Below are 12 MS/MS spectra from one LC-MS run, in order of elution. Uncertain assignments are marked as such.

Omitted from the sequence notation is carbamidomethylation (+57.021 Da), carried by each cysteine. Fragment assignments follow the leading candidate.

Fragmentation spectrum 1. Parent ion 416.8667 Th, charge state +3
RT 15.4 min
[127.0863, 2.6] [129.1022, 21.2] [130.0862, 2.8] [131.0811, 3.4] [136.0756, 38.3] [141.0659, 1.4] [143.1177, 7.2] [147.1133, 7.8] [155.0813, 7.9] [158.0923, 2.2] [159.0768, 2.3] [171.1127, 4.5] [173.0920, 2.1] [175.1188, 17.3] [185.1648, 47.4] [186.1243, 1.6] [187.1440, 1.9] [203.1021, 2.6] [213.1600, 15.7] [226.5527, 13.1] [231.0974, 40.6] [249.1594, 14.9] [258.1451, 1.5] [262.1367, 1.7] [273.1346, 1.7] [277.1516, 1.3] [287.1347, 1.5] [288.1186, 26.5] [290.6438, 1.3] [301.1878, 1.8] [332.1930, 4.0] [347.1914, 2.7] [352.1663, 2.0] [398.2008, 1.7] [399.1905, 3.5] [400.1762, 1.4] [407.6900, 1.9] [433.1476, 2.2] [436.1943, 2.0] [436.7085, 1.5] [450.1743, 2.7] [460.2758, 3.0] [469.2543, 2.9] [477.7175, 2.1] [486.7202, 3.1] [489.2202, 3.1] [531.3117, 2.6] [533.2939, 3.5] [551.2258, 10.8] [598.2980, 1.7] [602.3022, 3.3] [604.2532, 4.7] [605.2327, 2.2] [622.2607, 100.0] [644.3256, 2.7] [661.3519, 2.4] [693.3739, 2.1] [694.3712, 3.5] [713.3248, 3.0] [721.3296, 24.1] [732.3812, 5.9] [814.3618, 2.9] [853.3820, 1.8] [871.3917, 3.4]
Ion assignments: y1 +K (147.11); y3 +GQ (332.19); y4 +H (469.25); y5 +E (598.30); y6 +D (713.32); y7 +T (814.36); y7 2+ (407.69); y8 +G (871.39); y8 2+ (436.19); y9 2+ +T (486.72); b2 +YL (277.15); y1-H2O (129.10); y1-NH3 (130.09); y2-NH3 (258.15); y5-H2O 2+ (290.64); y8-H2O (853.38); y9-H2O 2+ (477.72); a2 (249.16); imm(Y) (136.08)
Top hit: YLTGTDEHGQK
Confidence: 0.99
Other possibilities: -

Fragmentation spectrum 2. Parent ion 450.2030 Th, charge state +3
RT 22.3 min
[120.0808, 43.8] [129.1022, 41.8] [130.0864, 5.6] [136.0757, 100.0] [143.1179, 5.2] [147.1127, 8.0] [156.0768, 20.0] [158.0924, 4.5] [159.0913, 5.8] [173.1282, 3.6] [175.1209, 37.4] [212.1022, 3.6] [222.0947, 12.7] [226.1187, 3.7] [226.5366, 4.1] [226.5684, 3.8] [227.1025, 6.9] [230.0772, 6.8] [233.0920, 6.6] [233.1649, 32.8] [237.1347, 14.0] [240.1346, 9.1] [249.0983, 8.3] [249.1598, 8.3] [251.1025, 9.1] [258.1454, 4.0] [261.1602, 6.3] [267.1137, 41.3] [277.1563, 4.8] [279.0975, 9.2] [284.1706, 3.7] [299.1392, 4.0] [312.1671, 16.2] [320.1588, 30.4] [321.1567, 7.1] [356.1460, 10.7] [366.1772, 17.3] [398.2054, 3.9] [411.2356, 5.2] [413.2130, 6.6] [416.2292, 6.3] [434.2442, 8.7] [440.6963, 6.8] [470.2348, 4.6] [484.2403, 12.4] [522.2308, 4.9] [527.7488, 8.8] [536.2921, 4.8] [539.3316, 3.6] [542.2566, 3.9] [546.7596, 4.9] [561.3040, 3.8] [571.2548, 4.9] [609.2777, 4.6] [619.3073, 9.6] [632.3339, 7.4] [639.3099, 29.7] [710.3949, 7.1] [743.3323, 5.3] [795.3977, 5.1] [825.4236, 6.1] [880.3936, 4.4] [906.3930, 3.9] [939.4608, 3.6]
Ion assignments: y3 +HVG (312.17); y4 +V (411.24); y5 +K (539.33); y7 +GN (710.39); y8 +D (825.42); y8 2+ (413.21); y9 +N (939.46); y9 2+ (470.23); y10 2+ +D (527.75); y11 2+ +Y (609.28); a2 (267.11); imm(Y) (136.08)
Top hit: MYDNDGNKVHVG
Confidence: 0.98
Other possibilities: -

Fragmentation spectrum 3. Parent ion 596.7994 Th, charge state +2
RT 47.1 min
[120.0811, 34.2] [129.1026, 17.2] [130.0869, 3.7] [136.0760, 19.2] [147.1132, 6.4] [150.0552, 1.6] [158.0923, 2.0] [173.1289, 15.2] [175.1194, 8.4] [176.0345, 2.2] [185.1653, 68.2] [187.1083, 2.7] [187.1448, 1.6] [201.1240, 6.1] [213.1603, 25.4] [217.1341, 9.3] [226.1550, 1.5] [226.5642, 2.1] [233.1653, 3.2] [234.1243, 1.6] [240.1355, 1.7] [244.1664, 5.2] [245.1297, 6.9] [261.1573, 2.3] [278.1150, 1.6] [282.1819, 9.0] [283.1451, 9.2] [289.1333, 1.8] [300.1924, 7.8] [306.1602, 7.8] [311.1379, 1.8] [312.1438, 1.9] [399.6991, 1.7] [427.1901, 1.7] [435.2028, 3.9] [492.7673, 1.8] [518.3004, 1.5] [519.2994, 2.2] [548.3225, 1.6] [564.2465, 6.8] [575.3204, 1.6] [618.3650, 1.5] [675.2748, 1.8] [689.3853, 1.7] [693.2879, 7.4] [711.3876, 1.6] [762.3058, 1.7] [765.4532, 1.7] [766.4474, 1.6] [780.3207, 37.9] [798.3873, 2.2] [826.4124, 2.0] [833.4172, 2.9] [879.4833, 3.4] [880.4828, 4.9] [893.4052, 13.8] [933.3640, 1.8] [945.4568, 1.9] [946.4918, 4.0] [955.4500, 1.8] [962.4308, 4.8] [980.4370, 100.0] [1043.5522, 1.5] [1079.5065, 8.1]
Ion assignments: y1 +R (175.12); y2 +M (306.16); y3 +E (435.20); y4 +E (564.25); y5 +E (693.29); y6 +S (780.32); y7 +L (893.41); y8 +S (980.44); y9 +V (1079.51); b2 +LV (213.16); b3 +S (300.19); y1-NH3 (158.09); y2-NH3 (289.13); y5-H2O (675.27); y6-H2O (762.31); y8-H2O (962.43); b3-H2O (282.18); a2 (185.17); internal SL-CO (173.13); internal VS (187.11); internal SL (201.12)
Top hit: LVSLSEEEMR
Confidence: 0.99
Other possibilities: -

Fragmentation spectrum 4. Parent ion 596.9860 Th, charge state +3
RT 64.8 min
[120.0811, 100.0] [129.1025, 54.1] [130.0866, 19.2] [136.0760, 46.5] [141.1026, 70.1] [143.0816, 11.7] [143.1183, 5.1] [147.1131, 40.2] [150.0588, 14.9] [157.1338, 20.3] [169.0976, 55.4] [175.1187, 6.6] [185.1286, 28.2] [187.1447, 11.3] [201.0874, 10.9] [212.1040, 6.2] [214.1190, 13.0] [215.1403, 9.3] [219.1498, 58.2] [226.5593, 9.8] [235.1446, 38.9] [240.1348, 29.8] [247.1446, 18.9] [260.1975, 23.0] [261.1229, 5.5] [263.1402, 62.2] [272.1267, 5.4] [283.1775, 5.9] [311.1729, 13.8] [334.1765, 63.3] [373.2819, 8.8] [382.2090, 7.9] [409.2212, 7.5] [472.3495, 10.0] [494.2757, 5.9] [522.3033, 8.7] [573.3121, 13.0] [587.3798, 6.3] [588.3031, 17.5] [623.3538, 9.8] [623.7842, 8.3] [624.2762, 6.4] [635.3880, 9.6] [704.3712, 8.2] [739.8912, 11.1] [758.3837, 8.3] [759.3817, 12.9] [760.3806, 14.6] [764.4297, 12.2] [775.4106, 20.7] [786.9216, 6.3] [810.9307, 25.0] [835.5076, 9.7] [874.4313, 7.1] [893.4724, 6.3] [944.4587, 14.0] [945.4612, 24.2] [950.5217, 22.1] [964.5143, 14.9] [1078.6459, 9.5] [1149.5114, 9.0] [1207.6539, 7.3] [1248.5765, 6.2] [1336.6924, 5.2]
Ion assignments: y1 +K (147.11); y2 +L (260.20); y3 +L (373.28); y3 2+ (187.14); y4 +V (472.35); y5 +D (587.38); y8 +DTF (950.52); y10 +EK (1207.65); y11 +E (1336.69); y12 2+ +A (704.37); y13 2+ +A (739.89); y14 2+ +A (775.41); y15 2+ +A (810.93); b2 +AP (169.10); b3 +A (240.13); b4 +A (311.17); b5 +A (382.21); y1-H2O (129.10); y1-NH3 (130.09); a2 (141.10); a4 (283.18); internal AA (143.08); internal AE (201.09); internal AAA (214.12); internal AAE (272.13); imm(F) (120.08)
Top hit: APAAAAEEKDTFDVLLK
Confidence: 0.99
Other possibilities: -

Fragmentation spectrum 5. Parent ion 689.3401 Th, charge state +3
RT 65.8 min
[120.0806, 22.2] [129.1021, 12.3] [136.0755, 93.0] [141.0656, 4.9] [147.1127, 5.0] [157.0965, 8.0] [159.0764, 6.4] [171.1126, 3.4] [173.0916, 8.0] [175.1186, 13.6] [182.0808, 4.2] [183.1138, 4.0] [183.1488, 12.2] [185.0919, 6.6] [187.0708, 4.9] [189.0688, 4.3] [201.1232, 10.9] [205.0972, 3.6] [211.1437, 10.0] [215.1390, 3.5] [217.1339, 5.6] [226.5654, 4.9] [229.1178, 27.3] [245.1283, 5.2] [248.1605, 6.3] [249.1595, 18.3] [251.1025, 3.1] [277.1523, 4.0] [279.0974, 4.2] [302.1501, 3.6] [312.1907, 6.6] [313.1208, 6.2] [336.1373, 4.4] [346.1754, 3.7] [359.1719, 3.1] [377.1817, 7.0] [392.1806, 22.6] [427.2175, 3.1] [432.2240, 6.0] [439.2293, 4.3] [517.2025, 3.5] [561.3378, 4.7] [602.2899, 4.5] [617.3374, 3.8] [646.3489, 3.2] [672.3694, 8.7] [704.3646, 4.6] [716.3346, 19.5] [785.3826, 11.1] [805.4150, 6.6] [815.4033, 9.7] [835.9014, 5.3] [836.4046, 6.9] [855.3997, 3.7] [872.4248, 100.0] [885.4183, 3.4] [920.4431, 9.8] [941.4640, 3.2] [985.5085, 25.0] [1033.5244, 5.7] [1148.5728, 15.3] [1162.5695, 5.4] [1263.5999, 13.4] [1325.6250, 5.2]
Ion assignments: y1 +K (147.11); y2 +T (248.16); y16 2+ (941.46); b2 +SP (185.09); b4 +LE (427.22); y1-H2O (129.10); a2 (157.10); internal AYEH[+15.9949] (517.20); imm(F) (120.08); imm(Y) (136.08)
Top hit: SPLEAFEAAYEH[+15.9949]EKSITK
Confidence: 0.30
Other possibilities: -

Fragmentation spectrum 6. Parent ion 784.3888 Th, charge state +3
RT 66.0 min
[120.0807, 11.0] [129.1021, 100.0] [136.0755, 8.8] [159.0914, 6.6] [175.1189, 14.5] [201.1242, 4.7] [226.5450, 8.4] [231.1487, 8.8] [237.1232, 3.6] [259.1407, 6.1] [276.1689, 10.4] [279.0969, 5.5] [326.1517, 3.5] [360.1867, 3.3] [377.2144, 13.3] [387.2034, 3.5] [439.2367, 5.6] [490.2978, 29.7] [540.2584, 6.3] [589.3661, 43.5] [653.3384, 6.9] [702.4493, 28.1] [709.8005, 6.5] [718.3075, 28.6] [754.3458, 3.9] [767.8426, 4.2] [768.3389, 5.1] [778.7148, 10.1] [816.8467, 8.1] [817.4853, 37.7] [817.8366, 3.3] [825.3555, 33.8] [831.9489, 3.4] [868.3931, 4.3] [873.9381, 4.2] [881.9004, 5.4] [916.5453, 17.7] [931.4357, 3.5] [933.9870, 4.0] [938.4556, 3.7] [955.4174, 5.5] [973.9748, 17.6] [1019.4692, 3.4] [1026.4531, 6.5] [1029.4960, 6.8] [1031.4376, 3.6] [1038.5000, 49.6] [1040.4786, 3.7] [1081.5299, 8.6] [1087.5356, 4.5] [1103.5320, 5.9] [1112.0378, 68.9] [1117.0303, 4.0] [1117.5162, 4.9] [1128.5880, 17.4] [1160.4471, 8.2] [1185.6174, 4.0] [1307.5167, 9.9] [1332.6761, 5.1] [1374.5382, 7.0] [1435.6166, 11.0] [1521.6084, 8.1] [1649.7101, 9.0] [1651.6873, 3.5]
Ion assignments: y1 +R (175.12); y3 +TT (377.21); y4 +L (490.30); y5 +V (589.37); y6 +I (702.45); y7 +D (817.49); y8 +V (916.55); y11 +N[-17.0265]GD (1185.62); y12 +F (1332.68); y15 2+ +REE (873.94); y16 2+ +E (938.46); y17 2+ +A (973.97); y19 2+ +FE (1112.04); b2 +KF (276.17); b8 (1019.47); b12 (1435.62); b12 2+ (718.31); b13 2+ +V (767.84); b14 +D (1649.71); b14 2+ (825.36); b15 2+ +I (881.90); b16 2+ +V (931.44); b18 2+ +LT (1038.50); y3-NH3 (360.19); b2-NH3 (259.14); b3-H2O (387.20); b12-NH3 2+ (709.80); b14-NH3 2+ (816.85); b18-H2O 2+ (1029.50); parent-NH3 3+ (778.71); imm(F) (120.08); b13 2+ 13C (768.34)
Top hit: KFEAEREEFN[-17.0265]GDVDIVLTTR
Confidence: 0.70
Other possibilities: -

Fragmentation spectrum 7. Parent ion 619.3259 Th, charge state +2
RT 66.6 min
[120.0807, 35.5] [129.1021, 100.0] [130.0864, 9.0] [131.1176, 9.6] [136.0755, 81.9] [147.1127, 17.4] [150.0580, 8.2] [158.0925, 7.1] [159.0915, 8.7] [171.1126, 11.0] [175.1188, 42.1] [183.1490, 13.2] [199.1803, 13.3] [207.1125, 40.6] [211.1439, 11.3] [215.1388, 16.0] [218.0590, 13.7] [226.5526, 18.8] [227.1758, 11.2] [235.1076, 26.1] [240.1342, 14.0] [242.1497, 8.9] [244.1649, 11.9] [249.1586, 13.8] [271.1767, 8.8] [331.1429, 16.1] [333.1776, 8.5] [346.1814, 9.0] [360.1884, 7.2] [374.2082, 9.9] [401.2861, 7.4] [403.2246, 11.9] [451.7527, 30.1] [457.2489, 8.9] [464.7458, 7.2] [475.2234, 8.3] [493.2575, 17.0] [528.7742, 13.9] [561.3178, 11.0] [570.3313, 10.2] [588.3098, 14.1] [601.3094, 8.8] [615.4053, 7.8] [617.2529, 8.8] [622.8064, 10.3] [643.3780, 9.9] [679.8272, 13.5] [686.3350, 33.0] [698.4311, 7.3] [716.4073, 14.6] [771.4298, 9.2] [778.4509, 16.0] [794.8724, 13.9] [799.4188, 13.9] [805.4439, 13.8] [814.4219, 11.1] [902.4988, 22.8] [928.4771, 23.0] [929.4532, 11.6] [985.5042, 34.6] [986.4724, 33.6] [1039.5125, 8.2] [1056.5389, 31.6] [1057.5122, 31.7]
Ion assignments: y3 +KAD (333.18); y7 (805.44); y7 2+ (403.22); y8 +P (902.50); y8 2+ (451.75); b2 +SF (235.11); a2 (207.11); internal PPYVI (570.33); imm(F) (120.08); imm(Y) (136.08)
Top hit: SFTPPYVIKAD
Confidence: 0.45
Other possibilities: -

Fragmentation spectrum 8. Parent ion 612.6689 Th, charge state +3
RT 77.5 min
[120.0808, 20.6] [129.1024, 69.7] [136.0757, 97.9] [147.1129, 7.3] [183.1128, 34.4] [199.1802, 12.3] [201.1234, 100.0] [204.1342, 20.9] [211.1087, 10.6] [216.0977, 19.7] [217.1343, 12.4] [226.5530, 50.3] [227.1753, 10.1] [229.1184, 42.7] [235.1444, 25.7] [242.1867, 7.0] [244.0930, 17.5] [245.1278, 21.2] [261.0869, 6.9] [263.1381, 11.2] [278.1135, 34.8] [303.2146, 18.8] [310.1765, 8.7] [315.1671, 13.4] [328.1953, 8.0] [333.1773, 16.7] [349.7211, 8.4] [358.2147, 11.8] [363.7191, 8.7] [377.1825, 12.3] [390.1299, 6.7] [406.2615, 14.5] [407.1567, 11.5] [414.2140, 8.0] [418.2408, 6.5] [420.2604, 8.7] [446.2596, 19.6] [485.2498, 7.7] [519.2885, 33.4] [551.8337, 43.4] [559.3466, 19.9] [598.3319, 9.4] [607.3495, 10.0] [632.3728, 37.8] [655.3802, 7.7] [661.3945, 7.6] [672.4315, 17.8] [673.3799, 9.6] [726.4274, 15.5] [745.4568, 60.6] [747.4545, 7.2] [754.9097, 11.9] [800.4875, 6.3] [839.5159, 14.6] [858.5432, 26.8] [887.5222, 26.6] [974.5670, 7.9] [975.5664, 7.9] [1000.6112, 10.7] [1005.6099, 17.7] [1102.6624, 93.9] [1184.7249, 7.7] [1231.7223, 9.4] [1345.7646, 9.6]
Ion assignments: y1 +K (147.11); y2 +R (303.21); y3 +D (418.24); y4 +T (519.29); y5 +I (632.37); y6 +L (745.46); y7 +I (858.54); y8 +F (1005.61); y9 +P (1102.66); y9 2+ (551.83); y11 2+ +NE (673.38); y12 2+ +Y (754.91); b2 +EV (229.12); y1-H2O (129.10); y10-H2O 2+ (607.35); b2-H2O (211.11); b3-H2O (310.18); a2 (201.12); internal IL-CO (199.18); internal NE-CO (216.10); internal PF-CO (217.13); internal IL (227.18); internal VY-CO (235.14); internal NE (244.09); internal PF (245.13); internal VY (263.14); internal YN (278.11); internal PFI (358.21); internal VYN (377.18); internal YNE (407.16); imm(F) (120.08); imm(Y) (136.08)
Top hit: EVVYNEPFILITDRK
Confidence: 0.99
Other possibilities: -

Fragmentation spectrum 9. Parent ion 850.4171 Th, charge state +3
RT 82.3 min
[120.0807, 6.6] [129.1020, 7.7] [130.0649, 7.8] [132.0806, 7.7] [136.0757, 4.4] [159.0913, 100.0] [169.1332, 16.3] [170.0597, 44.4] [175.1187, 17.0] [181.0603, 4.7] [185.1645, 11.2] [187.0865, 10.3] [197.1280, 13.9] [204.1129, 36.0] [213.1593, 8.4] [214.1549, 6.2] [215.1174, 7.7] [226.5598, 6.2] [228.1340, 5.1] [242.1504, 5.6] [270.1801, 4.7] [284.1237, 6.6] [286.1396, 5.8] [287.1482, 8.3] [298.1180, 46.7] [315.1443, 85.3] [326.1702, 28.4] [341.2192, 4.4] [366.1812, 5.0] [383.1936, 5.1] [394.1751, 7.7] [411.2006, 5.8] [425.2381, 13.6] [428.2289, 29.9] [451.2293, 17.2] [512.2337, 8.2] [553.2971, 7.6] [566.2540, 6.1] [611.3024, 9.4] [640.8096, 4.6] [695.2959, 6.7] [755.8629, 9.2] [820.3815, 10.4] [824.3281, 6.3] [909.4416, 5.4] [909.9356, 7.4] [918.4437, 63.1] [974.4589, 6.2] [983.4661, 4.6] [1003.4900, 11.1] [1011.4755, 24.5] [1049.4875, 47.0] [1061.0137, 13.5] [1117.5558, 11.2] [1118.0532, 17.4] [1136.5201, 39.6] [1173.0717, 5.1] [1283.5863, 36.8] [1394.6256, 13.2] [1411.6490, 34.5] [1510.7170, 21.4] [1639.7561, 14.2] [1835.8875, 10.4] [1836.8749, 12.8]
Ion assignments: y1 +R (175.12); y3 +FE (451.23); y4 +D (566.25); y5 +E (695.30); y8 +PKE (1049.49); y9 +S (1136.52); y10 +F (1283.59); y11 +Q (1411.65); y12 +V (1510.72); y12 2+ (755.86); y13 +E (1639.76); y13 2+ (820.38); y15 +PV (1835.89); y15 2+ (918.44); y17 2+ +GE (1011.48); y18 2+ +V (1061.01); y19 2+ +L (1117.56); b2 +WQ (315.14); b3 +L (428.23); y11-NH3 (1394.63); y15-H2O 2+ (909.44); y15-NH3 2+ (909.94); y16-NH3 2+ (974.46); y20-NH3 2+ (1173.07); b2-NH3 (298.12); b3-NH3 (411.20); a2 (287.15); internal PV-CO (169.13); internal LV-CO (185.16); internal PV (197.13); internal LV (213.16); internal QL-CO (214.15); internal VQ (228.13); internal QL (242.15); internal LVG (270.18); internal GEP (284.12); internal VGE (286.14); internal EPV (326.17); internal QLV (341.22); internal VGEP (383.19); internal PVEV (425.24); internal PVEVQ (553.30); imm(F) (120.08); imm(W) (159.09); y19 2+ 13C (1118.05)
Top hit: WQLVGEPVEVQFSPKEEDFER with an M+1 precursor
Confidence: 0.99
Other possibilities: -

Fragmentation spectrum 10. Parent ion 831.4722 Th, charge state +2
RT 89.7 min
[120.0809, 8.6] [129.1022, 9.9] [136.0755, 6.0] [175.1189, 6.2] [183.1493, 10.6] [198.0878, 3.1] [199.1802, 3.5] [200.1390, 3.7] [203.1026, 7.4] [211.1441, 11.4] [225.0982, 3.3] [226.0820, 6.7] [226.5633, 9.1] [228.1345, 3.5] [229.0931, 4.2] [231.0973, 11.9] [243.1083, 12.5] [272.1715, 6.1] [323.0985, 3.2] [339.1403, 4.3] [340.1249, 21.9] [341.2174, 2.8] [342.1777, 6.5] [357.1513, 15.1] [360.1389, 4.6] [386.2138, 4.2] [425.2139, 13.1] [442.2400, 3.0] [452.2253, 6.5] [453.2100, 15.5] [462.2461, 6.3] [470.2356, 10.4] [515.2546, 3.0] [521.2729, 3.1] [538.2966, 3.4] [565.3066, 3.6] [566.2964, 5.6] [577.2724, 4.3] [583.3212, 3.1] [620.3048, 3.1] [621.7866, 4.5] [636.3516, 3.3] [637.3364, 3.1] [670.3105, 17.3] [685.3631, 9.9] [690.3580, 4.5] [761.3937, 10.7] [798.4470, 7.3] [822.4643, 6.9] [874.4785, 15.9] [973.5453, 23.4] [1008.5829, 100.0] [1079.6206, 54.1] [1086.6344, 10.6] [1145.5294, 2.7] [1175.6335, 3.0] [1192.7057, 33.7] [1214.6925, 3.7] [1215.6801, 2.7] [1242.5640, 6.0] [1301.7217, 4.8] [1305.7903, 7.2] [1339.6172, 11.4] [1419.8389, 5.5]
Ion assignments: y1 +R (175.12); y2 +P (272.17); y3 +N (386.21); y4 +E (515.25); y6 +GI (685.36); y7 +L (798.45); y9 +PI (1008.58); y10 +A (1079.62); y11 +L (1192.71); y12 +L (1305.79); y13 +N (1419.84); b2 +QN (243.11); b3 +N (357.15); b4 +L (470.24); b5 +L (583.32); b2-H2O (225.10); b2-NH3 (226.08); b3-H2O (339.14); b3-NH3 (340.12); b4-H2O (452.23); b4-NH3 (453.21); b5-H2O (565.31); b5-NH3 (566.30); b6-H2O (636.35); b6-NH3 (637.34); a4 (442.24); parent-H2O 2+ (822.46); internal PI-CO (183.15); internal NL-CO (200.14); internal PI (211.14); internal NL (228.13); internal NN (229.09); internal NLL (341.22); internal NNL (342.18)
Top hit: QNNLLAPILGIENPR
Confidence: 0.99
Other possibilities: -

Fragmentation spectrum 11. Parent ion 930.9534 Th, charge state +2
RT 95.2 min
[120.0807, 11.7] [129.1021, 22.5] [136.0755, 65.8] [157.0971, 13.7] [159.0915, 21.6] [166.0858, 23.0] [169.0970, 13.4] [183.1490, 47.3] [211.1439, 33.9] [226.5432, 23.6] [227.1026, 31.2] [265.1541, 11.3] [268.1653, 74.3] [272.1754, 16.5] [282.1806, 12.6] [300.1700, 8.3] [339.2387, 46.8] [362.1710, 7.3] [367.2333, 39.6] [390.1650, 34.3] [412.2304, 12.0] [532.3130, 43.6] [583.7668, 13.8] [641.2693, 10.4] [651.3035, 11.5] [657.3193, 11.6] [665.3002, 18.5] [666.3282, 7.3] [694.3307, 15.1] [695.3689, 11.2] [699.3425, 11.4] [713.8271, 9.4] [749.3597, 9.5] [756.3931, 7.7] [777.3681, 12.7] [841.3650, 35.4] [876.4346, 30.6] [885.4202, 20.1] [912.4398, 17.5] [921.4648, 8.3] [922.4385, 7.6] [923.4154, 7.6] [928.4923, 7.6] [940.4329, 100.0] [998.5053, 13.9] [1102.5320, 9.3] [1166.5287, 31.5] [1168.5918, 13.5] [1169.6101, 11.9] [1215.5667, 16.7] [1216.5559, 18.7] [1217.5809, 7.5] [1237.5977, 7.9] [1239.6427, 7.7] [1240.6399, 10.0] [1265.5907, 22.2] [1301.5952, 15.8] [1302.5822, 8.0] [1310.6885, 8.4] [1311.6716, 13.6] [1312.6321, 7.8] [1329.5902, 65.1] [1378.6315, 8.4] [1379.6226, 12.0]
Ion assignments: y1 +F (166.09); y2 +V (265.15); y5 +PLG (532.31); y6 +Y (695.37); y8 +PE (921.46); b2 +WL (300.17); b5 +EQH (694.33); b6 +M[+15.9949] (841.37); b7 +V (940.43); b9 +PE (1166.53); b9 2+ (583.77); b10 +Y (1329.59); b10 2+ (665.30); b11 2+ +P (713.83); y11-CH4SO (1240.64); b6-CH4SO (777.37); b7-CH4SO (876.43); b9-CH4SO (1102.53); b10-CH4SO (1265.59); a2 (272.18); a7 (912.44); a10 (1301.60); parent-NH3 2+ (922.44); internal GV-CO (129.10); internal GV (157.10); internal PL-CO (183.15); internal PL (211.14); internal PE (227.10); internal PLG (268.17); internal PLGV (367.23); internal PEY (390.17); internal PEYPLG (657.32); imm(F) (120.08); imm(Y) (136.08); imm(W) (159.09)
Top hit: WLEQHM[+15.9949]VPEYPLGVF
Confidence: 0.98
Other possibilities: -

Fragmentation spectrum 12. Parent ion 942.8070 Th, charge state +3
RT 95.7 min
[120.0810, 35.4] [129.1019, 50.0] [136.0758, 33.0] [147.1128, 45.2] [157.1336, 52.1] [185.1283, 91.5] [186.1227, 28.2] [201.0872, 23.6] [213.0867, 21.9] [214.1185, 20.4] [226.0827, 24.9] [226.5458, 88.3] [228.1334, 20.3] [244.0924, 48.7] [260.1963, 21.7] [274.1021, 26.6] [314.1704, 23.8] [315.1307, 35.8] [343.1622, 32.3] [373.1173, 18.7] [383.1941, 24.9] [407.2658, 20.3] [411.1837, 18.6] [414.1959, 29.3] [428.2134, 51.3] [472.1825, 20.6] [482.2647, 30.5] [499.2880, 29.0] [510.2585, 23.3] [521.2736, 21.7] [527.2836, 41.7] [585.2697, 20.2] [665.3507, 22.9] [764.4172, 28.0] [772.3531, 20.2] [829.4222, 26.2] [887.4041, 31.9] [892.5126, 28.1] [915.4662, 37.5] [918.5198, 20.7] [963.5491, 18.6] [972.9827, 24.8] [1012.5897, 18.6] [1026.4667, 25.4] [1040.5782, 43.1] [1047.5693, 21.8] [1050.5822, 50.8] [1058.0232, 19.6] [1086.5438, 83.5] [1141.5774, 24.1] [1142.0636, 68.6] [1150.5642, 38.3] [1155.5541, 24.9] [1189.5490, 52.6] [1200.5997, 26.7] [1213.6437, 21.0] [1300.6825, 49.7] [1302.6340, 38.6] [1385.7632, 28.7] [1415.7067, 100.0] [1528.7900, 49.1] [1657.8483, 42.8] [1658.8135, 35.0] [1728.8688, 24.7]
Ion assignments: y1 +K (147.11); y2 +L (260.20); y3 +F (407.27); y5 +EE (665.35); y6 +V (764.42); y7 +K (892.51); y8 +A (963.55); y9 +S (1050.58); y10 +Y (1213.64); y11 +S (1300.68); y12 +D (1415.71); y13 +I (1528.79); y14 +E (1657.85); y14 2+ (829.42); y15 +A (1728.87); y16 2+ +T (915.47); y17 2+ +D (972.98); y19 2+ +GL (1058.02); y20 2+ +G (1086.54); y21 2+ +Q (1150.56); b2 +LA (185.13); b3 +E (314.17); b4 +N (428.21); b5 +V (527.28); y1-H2O (129.10); y21-NH3 2+ (1142.06); b4-NH3 (411.18); b5-NH3 (510.26); a2 (157.13); a5 (499.29); internal NV-CO (186.12); internal AE (201.09); internal NV (214.12); internal EN-H2O (226.08); internal VQ (228.13); internal EN (244.09); internal AEN (315.13); internal ENV (343.16); internal AENV (414.20); imm(F) (120.08); imm(Y) (136.08)
Top hit: LAENVQGGLDTAEIDSYSAKVEEFLK
Confidence: 0.99
Other possibilities: -

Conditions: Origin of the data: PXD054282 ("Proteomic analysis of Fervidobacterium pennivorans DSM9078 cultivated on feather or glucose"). Sample species: Fervidobacterium pennivorans DSM 9078. Experimental condition: strain: DSM 9078; genome: CP003260. The proteins underwent trypsin digestion. The data come from Orbitrap Exploris 480.